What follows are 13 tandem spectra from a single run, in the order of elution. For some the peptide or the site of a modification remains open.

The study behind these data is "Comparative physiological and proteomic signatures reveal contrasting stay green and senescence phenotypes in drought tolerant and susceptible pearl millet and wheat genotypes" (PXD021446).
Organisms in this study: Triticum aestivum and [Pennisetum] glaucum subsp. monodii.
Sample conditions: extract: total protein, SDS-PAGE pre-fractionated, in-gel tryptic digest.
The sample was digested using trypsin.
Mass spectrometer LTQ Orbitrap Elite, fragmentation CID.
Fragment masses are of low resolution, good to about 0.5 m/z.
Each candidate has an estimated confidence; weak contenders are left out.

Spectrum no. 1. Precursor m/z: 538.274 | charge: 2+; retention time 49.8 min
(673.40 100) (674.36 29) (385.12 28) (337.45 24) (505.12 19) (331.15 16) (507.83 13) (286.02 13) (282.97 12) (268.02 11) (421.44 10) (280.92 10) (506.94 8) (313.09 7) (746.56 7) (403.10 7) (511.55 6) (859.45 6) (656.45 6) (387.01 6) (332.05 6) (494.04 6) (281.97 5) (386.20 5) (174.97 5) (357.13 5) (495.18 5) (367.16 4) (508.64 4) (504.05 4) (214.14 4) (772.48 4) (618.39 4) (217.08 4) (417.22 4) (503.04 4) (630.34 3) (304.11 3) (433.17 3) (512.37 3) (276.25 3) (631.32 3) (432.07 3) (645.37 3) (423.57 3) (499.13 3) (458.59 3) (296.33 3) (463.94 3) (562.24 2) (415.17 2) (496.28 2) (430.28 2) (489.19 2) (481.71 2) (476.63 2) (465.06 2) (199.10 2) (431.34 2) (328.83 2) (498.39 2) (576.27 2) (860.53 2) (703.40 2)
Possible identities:
1) DTSVPK(carb)ETR	probable
Intensity explained: 50% | Backbone bonds with an ion: 5 of 8 | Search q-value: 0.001 | Measured neutral mass: 1074.533 Da
Peak labels: 673.40: y5, 674.36: y5 13C, 385.12: b4-H2O, 337.45: y5 2+, 286.02: b3-H2O, 421.44: y7-H2O 2+, 403.10: b4, 859.45: y7, 386.20: b4-H2O 13C, 174.97: y1, 217.08: b2, 304.11: b3, 199.10: b2-H2O, 576.27: y4, 860.53: y7 13C

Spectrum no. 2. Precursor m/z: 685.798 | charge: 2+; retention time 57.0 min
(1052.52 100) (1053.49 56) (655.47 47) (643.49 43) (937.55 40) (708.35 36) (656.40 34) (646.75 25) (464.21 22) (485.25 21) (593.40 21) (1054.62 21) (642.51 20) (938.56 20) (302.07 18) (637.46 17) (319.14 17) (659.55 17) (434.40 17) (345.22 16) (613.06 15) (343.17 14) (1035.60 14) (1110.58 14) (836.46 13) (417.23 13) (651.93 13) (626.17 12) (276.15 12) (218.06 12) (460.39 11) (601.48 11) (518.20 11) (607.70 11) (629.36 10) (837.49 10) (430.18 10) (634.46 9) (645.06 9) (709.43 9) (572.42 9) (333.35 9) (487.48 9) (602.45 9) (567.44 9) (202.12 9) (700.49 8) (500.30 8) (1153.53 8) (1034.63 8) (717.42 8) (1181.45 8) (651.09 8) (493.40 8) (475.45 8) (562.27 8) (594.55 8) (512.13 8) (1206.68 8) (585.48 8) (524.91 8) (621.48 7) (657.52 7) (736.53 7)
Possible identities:
1) FK(carb)DTQDEMDAK	probable
Intensity explained: 38% | Backbone bonds with an ion: 8 of 10 | Measured neutral mass: 1369.581 Da
Peak labels: 1052.52: y9, 1053.49: y9 13C, 937.55: y8, 708.35: y6, 464.21: y4, 593.40: y5, 938.56: y8 13C, 319.14: b2, 434.40: b3, 836.46: y7, 417.23: b3-NH3, 709.43: y6 13C, 333.35: y3, 1153.53: b9, 594.55: y5 13C

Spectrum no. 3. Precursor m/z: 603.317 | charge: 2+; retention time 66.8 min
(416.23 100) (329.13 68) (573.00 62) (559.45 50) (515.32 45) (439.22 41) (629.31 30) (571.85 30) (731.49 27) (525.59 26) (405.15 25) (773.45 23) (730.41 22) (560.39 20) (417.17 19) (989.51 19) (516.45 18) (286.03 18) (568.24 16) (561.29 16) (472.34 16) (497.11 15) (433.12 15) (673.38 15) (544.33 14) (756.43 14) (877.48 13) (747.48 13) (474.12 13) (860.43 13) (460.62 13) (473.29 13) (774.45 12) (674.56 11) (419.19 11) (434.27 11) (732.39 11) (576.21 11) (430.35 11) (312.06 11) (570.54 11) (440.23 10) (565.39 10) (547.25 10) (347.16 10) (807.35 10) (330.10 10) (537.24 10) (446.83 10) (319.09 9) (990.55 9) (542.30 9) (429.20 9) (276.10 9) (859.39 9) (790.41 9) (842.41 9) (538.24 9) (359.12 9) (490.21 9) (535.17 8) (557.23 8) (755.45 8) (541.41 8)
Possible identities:
1) IGDFK(carb)SVSPGR	probable
Intensity explained: 37% | Backbone bonds with an ion: 5 of 10 | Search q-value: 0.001 | Measured neutral mass: 1204.619 Da
Peak labels: 416.23: y4, 329.13: y3, 515.32: y5, 439.22: b8 2+, 405.15: a4, 773.45: y7, 417.17: y4 13C, 516.45: y5 13C, 286.03: b3, 433.12: b4, 877.48: b8, 860.43: b8-NH3, 774.45: y7 13C, 859.39: b8-H2O, 790.41: b7

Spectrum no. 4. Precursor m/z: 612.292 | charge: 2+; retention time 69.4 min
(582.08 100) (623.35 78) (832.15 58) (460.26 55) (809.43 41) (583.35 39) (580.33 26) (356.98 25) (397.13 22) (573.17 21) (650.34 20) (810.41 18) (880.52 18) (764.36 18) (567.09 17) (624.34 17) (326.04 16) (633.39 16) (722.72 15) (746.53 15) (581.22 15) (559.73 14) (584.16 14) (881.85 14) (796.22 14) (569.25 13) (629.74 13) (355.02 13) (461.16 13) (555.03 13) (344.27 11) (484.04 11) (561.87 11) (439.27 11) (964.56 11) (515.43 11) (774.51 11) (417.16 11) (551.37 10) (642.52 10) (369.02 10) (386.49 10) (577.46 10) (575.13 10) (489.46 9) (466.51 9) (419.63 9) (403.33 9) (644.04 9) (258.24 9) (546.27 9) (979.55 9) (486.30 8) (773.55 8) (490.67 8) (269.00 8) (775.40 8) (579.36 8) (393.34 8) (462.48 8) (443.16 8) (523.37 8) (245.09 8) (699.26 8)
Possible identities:
1) EDVAWYGGK(carb)R	probable
Intensity explained: 35% | Backbone bonds with an ion: 6 of 9 | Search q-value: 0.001 | Measured neutral mass: 1222.569 Da
Peak labels: 623.35: y5, 460.26: y4, 809.43: y6, 583.35: b5-H2O, 397.13: b4-H2O, 810.41: y6 13C, 880.52: y7, 764.36: b6, 624.34: y5 13C, 584.16: b5-H2O 13C, 461.16: y4 13C, 344.27: b3, 403.33: y3, 979.55: y8, 443.16: y4-NH3, 245.09: b2

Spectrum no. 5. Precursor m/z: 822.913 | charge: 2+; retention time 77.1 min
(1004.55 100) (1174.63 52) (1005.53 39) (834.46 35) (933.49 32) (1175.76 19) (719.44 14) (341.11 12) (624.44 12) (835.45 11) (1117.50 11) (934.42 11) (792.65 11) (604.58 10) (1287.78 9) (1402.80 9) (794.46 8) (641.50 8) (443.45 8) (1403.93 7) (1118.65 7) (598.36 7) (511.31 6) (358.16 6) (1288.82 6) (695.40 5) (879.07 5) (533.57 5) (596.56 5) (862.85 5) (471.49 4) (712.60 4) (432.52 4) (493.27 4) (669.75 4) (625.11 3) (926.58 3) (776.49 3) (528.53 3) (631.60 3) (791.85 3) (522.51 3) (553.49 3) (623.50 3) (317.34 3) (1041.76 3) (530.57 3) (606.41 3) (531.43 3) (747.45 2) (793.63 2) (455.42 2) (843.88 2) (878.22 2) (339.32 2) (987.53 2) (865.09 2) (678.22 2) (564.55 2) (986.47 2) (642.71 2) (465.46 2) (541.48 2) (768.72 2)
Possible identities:
1) K(carb)ADIGIAVDDATDAAR	likely
2) (carb)-KADIGIAVDDATDAAR	unlikely
Measured neutral mass: 1643.811 Da
Peak labels, taking the likeliest candidate: 1004.55: y10, 1174.63: y12, 1005.53: y10 13C, 834.46: y8, 933.49: y9, 1175.76: y12 13C, 719.44: y7, 341.11: b3-NH3, 624.44: b6-NH3, 835.45: y8 13C, 1117.50: y11, 934.42: y9 13C, 604.58: y6, 1287.78: y13, 1402.80: y14, 794.46: b8-NH3, 641.50: b6, 443.45: a4, 1403.93: y14 13C, 1118.65: y11 13C, 511.31: b5-NH3, 358.16: b3, 1288.82: y13 13C, 695.40: b7-NH3, 471.49: b4, 712.60: b7, 926.58: b9, 623.50: b6-H2O, 317.34: y3, 1041.76: b10, 987.53: y10-NH3, 986.47: y10-H2O

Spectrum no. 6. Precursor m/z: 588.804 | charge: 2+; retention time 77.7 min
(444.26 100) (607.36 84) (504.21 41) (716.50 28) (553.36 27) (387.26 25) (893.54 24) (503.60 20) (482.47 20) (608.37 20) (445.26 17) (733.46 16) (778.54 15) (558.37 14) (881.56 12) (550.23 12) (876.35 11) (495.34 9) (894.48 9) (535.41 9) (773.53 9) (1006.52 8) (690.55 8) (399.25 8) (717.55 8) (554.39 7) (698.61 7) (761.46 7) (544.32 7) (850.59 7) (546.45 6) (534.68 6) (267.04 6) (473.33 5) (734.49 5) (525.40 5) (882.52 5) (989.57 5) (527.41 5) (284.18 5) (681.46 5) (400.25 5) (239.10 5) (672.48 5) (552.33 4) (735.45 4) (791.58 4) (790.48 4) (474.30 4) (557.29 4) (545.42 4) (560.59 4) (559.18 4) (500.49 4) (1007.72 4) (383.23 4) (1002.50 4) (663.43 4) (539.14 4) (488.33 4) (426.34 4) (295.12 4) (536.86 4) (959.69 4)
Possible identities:
1) GLLDK(carb)YGPDR	probable
Intensity explained: 67% | Backbone bonds with an ion: 7 of 9 | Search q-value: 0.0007 | Measured neutral mass: 1175.593 Da
Peak labels: 444.26: y4, 607.36: y5, 504.21: y8 2+, 716.50: b6-NH3, 553.36: b5-NH3, 387.26: y3, 893.54: y7, 608.37: y5 13C, 445.26: y4 13C, 733.46: b6, 778.54: y6, 876.35: y7-NH3, 894.48: y7 13C, 773.53: b7-NH3, 1006.52: y8, 399.25: b4, 717.55: b6-NH3 13C, 554.39: b5-NH3 13C, 761.46: y6-NH3, 734.49: b6 13C, 989.57: y8-NH3, 284.18: b3, 552.33: b5-H2O, 790.48: b7, 1002.50: b9, 426.34: y4-H2O

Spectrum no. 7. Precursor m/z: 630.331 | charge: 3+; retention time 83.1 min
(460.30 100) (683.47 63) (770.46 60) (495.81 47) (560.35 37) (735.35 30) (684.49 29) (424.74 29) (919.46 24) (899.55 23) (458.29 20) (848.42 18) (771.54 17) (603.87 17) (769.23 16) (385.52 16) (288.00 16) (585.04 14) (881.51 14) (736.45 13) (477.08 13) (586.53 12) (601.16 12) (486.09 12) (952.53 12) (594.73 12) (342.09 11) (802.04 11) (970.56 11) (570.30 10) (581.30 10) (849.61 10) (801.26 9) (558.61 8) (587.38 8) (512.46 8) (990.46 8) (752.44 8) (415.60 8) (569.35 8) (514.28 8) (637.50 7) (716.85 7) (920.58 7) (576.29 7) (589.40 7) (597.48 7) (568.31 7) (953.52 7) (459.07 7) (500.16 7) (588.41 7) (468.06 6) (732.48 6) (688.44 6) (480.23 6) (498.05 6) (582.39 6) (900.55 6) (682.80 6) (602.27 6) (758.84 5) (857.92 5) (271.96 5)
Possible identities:
1) (carb)-YKEAAELAAESPQGLLR	unlikely
2) YK(carb)EAAELAAESPQGLLR	unlikely
Measured neutral mass: 1887.971 Da
Peak labels, taking the likeliest candidate: 460.30: b8 2+, 683.47: y6, 770.46: y7, 495.81: b9 2+, 560.35: b10 2+, 735.35: b6, 684.49: y6 13C, 424.74: b7 2+, 919.46: b8, 899.55: y8, 458.29: y4, 848.42: b7, 771.54: y7 13C, 603.87: b11 2+, 881.51: y8-H2O, 736.45: b6 13C, 486.09: y9 2+, 952.53: y9-H2O, 970.56: y9, 849.61: b7 13C, 801.26: b15 2+, 512.46: y10-H2O 2+, 990.46: b9, 752.44: y7-H2O, 920.58: b8 13C, 900.55: y8 13C, 857.92: b16 2+

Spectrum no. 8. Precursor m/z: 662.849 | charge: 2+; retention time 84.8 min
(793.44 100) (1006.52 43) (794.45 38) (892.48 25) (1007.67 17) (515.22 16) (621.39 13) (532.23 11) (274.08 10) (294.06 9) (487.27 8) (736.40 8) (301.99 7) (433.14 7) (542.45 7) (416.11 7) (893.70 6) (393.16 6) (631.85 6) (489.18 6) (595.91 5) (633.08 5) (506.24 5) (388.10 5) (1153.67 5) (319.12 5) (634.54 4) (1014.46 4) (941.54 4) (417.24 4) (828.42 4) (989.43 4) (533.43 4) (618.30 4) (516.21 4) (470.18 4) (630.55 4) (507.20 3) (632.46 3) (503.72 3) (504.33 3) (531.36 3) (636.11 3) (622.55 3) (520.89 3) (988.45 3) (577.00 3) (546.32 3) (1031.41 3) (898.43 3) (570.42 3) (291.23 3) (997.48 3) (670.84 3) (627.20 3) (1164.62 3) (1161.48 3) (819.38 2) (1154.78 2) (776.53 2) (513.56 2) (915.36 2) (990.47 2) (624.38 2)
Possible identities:
1) K(carb)FNVGDDIVFK	likely
2) (carb)-KFNVGDDIVFK	unlikely
Measured neutral mass: 1323.683 Da
Peak labels, taking the likeliest candidate: 793.44: y7, 1006.52: y9, 794.45: y7 13C, 892.48: y8, 1007.67: y9 13C, 515.22: b4-NH3, 621.39: y5, 532.23: b4, 294.06: y2, 736.40: y6, 433.14: b3, 416.11: b3-NH3, 393.16: y3, 506.24: y4, 1153.67: y10, 319.12: b2, 1014.46: b9-NH3, 533.43: b4 13C, 516.21: b4-NH3 13C, 504.33: a4, 622.55: y5 13C, 988.45: y9-H2O, 1031.41: b9, 291.23: a2, 1161.48: b10-NH3, 819.38: b7, 1154.78: y10 13C, 915.36: b8-NH3

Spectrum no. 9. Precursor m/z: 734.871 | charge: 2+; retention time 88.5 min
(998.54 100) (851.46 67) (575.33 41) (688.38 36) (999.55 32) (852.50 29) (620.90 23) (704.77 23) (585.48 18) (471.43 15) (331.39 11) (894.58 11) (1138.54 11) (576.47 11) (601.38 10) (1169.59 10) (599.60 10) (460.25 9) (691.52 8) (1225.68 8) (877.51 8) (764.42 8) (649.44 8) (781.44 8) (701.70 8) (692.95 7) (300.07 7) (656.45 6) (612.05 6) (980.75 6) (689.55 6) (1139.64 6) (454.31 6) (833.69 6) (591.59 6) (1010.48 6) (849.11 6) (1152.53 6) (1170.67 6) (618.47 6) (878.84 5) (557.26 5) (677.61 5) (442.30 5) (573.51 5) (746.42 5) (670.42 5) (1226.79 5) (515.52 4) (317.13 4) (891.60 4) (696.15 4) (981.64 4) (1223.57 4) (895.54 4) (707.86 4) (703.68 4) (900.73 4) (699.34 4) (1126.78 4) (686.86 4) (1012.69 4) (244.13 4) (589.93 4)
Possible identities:
1) DLAK(carb)FYIDESPK	probable
Intensity explained: 75% | Backbone bonds with an ion: 9 of 11 | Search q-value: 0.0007 | Measured neutral mass: 1467.727 Da
Peak labels: 998.54: y8, 851.46: y7, 575.33: y5, 688.38: y6, 999.55: y8 13C, 852.50: y7 13C, 620.90: y10 2+, 585.48: y9 2+, 471.43: b4, 331.39: y3, 894.58: b7, 1138.54: b9, 576.47: y5 13C, 601.38: b5-NH3, 1169.59: y9, 460.25: y4, 1225.68: b10, 877.51: b7-NH3, 764.42: b6-NH3, 781.44: b6, 300.07: b3, 689.55: y6 13C, 1139.64: b9 13C, 454.31: b4-NH3, 1152.53: y9-NH3, 1170.67: y9 13C, 618.47: b5, 557.26: y5-H2O, 442.30: y4-H2O, 670.42: y6-H2O, 1226.79: b10 13C, 1223.57: y10-NH3, 895.54: b7 13C, 244.13: y2

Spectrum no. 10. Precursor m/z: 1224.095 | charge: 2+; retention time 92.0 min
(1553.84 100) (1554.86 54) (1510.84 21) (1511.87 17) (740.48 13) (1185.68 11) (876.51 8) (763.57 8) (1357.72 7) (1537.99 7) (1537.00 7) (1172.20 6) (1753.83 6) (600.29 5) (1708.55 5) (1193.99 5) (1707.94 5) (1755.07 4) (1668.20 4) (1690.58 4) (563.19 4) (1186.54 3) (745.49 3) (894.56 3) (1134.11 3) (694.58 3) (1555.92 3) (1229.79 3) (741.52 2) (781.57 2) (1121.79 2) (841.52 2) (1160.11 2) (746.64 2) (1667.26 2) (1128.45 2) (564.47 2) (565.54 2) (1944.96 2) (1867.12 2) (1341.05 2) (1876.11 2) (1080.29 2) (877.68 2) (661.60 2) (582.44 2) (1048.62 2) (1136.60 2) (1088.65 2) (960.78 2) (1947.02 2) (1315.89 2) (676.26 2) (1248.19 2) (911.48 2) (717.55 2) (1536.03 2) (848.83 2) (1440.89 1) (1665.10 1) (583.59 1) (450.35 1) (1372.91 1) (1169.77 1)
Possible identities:
1) SQSDYISIPVEGPYK(carb)PAAYRY	unlikely
Measured neutral mass: 2446.175 Da
Peak labels: 1553.84: y13, 1554.86: y13 13C, 740.48: y6, 876.51: b8-H2O, 763.57: b7-H2O, 1357.72: y11, 1753.83: y15, 1707.94: b15, 563.19: b5-H2O, 694.58: b6, 741.52: y6 13C, 781.57: b7, 877.68: b8-H2O 13C, 1947.02: b18

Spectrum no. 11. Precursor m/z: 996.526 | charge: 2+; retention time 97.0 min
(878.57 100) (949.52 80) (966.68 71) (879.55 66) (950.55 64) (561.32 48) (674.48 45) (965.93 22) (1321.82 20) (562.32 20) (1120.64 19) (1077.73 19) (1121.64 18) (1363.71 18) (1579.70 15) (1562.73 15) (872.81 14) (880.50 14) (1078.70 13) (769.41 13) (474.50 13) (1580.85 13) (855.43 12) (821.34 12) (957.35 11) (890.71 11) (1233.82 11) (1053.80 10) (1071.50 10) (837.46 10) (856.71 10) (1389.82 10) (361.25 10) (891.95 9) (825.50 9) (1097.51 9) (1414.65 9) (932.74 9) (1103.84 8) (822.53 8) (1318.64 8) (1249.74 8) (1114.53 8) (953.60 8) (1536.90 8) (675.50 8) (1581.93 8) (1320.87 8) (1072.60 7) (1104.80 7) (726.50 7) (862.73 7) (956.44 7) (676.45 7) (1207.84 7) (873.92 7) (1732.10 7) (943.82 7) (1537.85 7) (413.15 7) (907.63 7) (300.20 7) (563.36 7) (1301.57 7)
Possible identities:
1) LGEISENEK(carb)AGFISLVSR	probable
Intensity explained: 52% | Backbone bonds with an ion: 12 of 17 | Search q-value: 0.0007 | Measured neutral mass: 1991.037 Da
Peak labels: 878.57: y8, 949.52: y9, 879.55: y8 13C, 561.32: y5, 674.48: y6, 562.32: y5 13C, 1120.64: y10, 1363.71: y12, 1579.70: y14, 1562.73: y14-NH3, 474.50: y4, 1580.85: y14 13C, 855.43: b8-NH3, 821.34: y7, 361.25: y3, 1097.51: b10-NH3, 1414.65: b13-NH3, 1318.64: b12, 1249.74: y11, 1114.53: b10, 675.50: y6 13C, 726.50: b7-NH3, 413.15: b4, 300.20: b3, 1301.57: b12-NH3

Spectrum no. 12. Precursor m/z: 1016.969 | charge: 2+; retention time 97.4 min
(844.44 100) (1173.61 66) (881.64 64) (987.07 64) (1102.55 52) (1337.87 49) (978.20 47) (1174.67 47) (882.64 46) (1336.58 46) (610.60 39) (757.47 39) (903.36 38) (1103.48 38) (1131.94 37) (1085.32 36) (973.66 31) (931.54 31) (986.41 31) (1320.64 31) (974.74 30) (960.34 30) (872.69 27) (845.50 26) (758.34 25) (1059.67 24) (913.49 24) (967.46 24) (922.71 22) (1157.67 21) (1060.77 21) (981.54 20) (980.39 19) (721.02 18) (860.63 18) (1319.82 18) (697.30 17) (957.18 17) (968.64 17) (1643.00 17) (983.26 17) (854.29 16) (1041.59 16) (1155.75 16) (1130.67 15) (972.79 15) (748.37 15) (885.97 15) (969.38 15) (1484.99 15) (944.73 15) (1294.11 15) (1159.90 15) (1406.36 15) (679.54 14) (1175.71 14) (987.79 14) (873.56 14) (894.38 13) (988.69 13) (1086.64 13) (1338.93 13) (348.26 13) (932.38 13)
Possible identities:
1) IDYGTFYASK(carb)SFFDSNK	probable
Intensity explained: 36% | Backbone bonds with an ion: 8 of 16 | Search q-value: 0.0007 | Measured neutral mass: 2031.923 Da
Peak labels: 844.44: y7, 1173.61: y10, 1102.55: y9, 1174.67: y10 13C, 1336.58: y11, 610.60: y5, 757.47: y6, 903.36: y15 2+, 1103.48: y9 13C, 931.54: b8, 845.50: y7 13C, 913.49: b8-H2O, 860.63: b7, 697.30: b6, 679.54: b6-H2O, 348.26: y3, 932.38: b8 13C

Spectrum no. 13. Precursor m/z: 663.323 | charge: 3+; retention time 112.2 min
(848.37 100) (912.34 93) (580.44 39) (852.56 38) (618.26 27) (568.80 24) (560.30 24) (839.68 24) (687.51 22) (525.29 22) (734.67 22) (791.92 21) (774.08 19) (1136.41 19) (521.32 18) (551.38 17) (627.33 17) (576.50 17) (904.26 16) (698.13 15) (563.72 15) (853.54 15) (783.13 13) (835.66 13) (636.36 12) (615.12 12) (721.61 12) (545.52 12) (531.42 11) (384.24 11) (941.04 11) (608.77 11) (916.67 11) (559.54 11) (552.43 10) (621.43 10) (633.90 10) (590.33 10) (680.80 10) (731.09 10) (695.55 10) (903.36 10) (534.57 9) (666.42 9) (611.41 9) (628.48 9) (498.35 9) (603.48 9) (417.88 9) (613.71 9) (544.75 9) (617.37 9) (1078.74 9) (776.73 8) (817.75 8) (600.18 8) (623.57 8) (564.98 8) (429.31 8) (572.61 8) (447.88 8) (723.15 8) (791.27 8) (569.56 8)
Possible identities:
1) SFGLFNPDK(carb)SPAYNIQF	likely
2) (carb)-SFGLFNPDKSPAYNIQF	unlikely
Measured neutral mass: 1986.947 Da
Peak labels, taking the likeliest candidate: 848.37: b15 2+, 912.34: b16 2+, 852.56: y7, 568.80: b10 2+, 525.29: b9 2+, 734.67: b13 2+, 521.32: y4, 853.54: y7 13C, 666.42: b6 or y5-H2O, 617.37: b11 2+, 791.27: b14 2+